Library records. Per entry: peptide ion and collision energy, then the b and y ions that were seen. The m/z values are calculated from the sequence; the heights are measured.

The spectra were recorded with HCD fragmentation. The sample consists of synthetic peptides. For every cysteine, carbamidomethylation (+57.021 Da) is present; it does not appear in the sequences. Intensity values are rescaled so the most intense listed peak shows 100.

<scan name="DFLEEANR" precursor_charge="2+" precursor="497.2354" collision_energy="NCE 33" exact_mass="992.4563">
<mz>175.119 263.103 289.162 360.199 366.188 376.187 489.242 618.284 731.368</mz>
<i>19 55 6 23 1 4 57 100 94</i>
<ion>"y1" "b2" "y2" "y3" "y6++" "b3" "y4" "y5" "y6"</ion>
</scan>

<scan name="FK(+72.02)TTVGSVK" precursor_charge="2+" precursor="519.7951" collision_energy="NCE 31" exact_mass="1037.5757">
<mz>147.113 246.181 333.213 348.192 390.235 446.261 449.239 489.303 590.351 649.356 691.398 706.377 793.409 891.515</mz>
<i>33 6 7 35 17 11 9 11 20 1 100 2 1 16</i>
<ion>"y1" "y2" "y3" "b2" "y4" "y8++" "b3" "y5" "y6" "b5" "y7" "b6" "b7" "y8"</ion>
</scan>

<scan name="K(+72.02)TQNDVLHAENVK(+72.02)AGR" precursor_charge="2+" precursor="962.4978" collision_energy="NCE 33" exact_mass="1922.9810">
<mz>175.119 232.140 302.171 303.178 430.230 503.294 527.275 544.273 583.817 602.362 633.352 659.299 716.405 747.887 758.368 811.916 845.448 862.440 871.452 916.485 1008.511 1053.544 1079.548 1166.628 1208.591 1265.696 1380.723 1421.702 1494.766 1621.818 1622.824 1723.872</mz>
<i>13 9 12 16 8 19 8 4 4 7 3 15 16 5 8 9 29 9 3 66 12 100 8 61 5 24 18 6 16 3 7 3</i>
<ion>"y1" "y2" "b2" "y3" "b3" "y4" "y9++" "b4" "y10++" "y5" "y11++" "b5" "y6" "y13++" "b6" "y14++" "y7" "y15++" "b7" "y8" "b8" "y9" "b9" "y10" "b10" "y11" "y12" "b12" "y13" "b13" "y14" "y15"</ion>
</scan>

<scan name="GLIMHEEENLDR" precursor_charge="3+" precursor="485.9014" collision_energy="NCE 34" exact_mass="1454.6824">
<mz>171.113 175.119 284.197 290.146 452.704 521.233 586.754 646.315 775.358 904.401 1041.460</mz>
<i>10 100 3 5 4 22 4 6 10 37 9</i>
<ion>"b2" "y1" "b3" "y2" "y7++" "y8++" "y9++" "y5" "y6" "y7" "y8"</ion>
</scan>

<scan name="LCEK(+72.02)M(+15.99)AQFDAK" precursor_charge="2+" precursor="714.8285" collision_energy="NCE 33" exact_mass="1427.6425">
<mz>147.113 218.150 333.177 480.245 513.750 608.304 679.341 826.376 1026.492 1155.535</mz>
<i>50 100 49 74 10 27 100 81 60 72</i>
<ion>"y1" "y2" "y3" "y4" "y8++" "y5" "y6" "y7" "y8" "y9"</ion>
</scan>

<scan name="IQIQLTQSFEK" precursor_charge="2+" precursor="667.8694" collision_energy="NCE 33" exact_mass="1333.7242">
<mz>147.113 242.150 276.155 355.234 423.224 483.293 510.256 547.298 596.377 638.314 739.362 852.446 980.505 1093.589 1221.647</mz>
<i>11 100 4 9 7 4 18 16 1 10 32 41 31 72 4</i>
<ion>"y1" "b2" "y2" "b3" "y3" "b4" "y4" "y9++" "b5" "y5" "y6" "y7" "y8" "y9" "y10"</ion>
</scan>

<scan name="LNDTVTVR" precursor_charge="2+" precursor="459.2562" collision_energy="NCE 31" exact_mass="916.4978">
<mz>175.119 228.134 237.655 274.187 343.161 375.235 402.714 444.209 474.303 575.351 644.325 690.378 743.393 804.421</mz>
<i>25 39 1 9 9 39 1 2 46 50 1 100 1 62</i>
<ion>"y1" "b2" "y4++" "y2" "b3" "y3" "y7++" "b4" "y4" "y5" "b6" "y6" "b7" "y7"</ion>
</scan>

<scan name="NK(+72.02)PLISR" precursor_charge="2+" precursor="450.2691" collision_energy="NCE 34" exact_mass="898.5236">
<mz>175.119 262.151 293.190 315.166 375.235 393.248 412.219 488.319 585.372 785.488</mz>
<i>10 4 4 17 7 2 1 8 100 1</i>
<ion>"y1" "y2" "y5++" "b2" "y3" "y6++" "b3" "y4" "y5" "y6"</ion>
</scan>

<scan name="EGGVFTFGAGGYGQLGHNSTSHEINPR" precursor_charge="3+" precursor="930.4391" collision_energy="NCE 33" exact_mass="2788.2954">
<mz>175.119 187.071 244.093 272.172 343.161 386.215 499.299 628.341 646.311 674.821 731.363 765.400 795.393 823.903 852.432 905.435 933.946 953.480 962.456 997.975 1026.486 1040.512 1100.020 1150.544 1154.555 1224.078 1291.614 1348.635 1461.719 1646.799</mz>
<i>26 3 46 31 20 35 24 18 8 15 17 23 5 26 28 16 17 19 57 27 100 29 61 44 43 32 27 59 22 11</i>
<ion>"y1" "b2" "b3" "y2" "b4" "y3" "y4" "y5" "y11++" "y12++" "y13++" "y6" "y14++" "y15++" "y7" "y16++" "y17++" "y8" "y18++" "y19++" "y20++" "y9" "y21++" "y22++" "y10" "y23++" "y11" "y12" "y13" "y15"</ion>
</scan>

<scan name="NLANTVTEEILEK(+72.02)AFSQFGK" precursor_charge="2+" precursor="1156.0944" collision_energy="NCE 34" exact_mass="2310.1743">
<mz>147.113 204.134 228.134 299.171 351.203 413.214 479.261 514.262 566.293 713.362 714.378 784.399 984.515 1113.557 1226.642 1339.726 1468.768 1597.811 1598.827 1698.859</mz>
<i>12 21 100 40 47 11 19 10 69 51 21 41 40 25 28 10 11 8 10 21</i>
<ion>"y1" "y2" "b2" "b3" "y3" "b4" "y4" "b5" "y5" "y6" "b7" "y7" "y8" "y9" "y10" "y11" "y12" "y13" "b14" "y14"</ion>
</scan>

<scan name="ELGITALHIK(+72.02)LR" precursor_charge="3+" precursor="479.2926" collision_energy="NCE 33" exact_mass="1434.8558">
<mz>175.119 243.134 288.203 369.735 426.277 461.795 488.319 512.319 597.372 601.403 738.462 851.546 922.583 1023.631</mz>
<i>29 17 9 100 23 11 38 56 31 71 96 28 14 25</i>
<ion>"y1" "b2" "y2" "y5++" "y6++" "y7++" "y3" "y8++" "y10++" "y4" "y5" "y6" "y7" "y8"</ion>
</scan>

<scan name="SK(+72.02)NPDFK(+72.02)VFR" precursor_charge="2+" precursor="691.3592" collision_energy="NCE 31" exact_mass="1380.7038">
<mz>175.119 288.155 322.187 402.198 421.256 442.237 490.764 499.251 530.769 621.372 768.440 883.467 980.520 1060.531 1094.563</mz>
<i>47 60 11 37 14 1 22 1 7 4 35 10 100 1 74</i>
<ion>"y1" "b2" "y2" "b3" "y3" "y6++" "y7++" "b4" "b8++" "y4" "y5" "y6" "y7" "b8" "y8"</ion>
</scan>

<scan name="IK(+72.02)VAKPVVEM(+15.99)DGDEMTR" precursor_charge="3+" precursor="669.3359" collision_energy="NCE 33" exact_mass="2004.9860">
<mz>175.119 276.167 314.207 355.234 404.768 407.207 413.276 484.313 485.684 518.824 536.250 550.205 651.277 697.800 708.298 709.461 761.847 797.366 808.529 823.325 846.900 907.598 946.958 970.360 1036.640 1099.403 1198.471 1297.540 1394.593</mz>
<i>24 12 100 6 3 24 31 13 5 4 45 5 17 47 79 3 28 16 14 75 31 8 23 33 6 42 30 9 79</i>
<ion>"y1" "y2" "b2" "b6++" "b7++" "y3" "b3" "b4" "y8++" "b9++" "y4" "y9++" "y5" "y12++" "y6" "b6" "y13++" "y14++" "b7" "y7" "y15++" "b8" "y16++" "y8" "b9" "y9" "y10" "y11" "y12"</ion>
</scan>